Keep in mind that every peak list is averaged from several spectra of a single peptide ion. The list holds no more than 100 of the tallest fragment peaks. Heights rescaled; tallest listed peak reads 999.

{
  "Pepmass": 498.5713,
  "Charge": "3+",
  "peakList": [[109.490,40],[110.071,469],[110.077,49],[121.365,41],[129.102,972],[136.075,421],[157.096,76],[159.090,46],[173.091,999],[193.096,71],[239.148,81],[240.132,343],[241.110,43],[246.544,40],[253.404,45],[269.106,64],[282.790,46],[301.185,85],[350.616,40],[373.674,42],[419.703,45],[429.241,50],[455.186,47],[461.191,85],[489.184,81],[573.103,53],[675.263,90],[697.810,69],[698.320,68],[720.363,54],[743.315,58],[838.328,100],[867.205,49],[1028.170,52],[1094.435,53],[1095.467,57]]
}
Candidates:
* VGYMHWYQQKPG: 99%
Backbone bonds with an ion: 6 of 11 | Order taken from the database: Y3-W6, Y7-Q8, P11-G12
Fragment annotation: 110.071 Imm-H | 129.102 a2 | 136.075 Imm-Y | 157.096 b2 | 159.090 Imm-W | 173.091 y2 | 241.110 MH-CO internal | 269.106 MH internal | 301.185 y3 | 429.241 y4 | 455.186 MHW internal | 489.184 GYMH internal | 697.810 y11++ | 698.320 y11++ iso1 | 720.363 y6

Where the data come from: Fragmentation = HCD.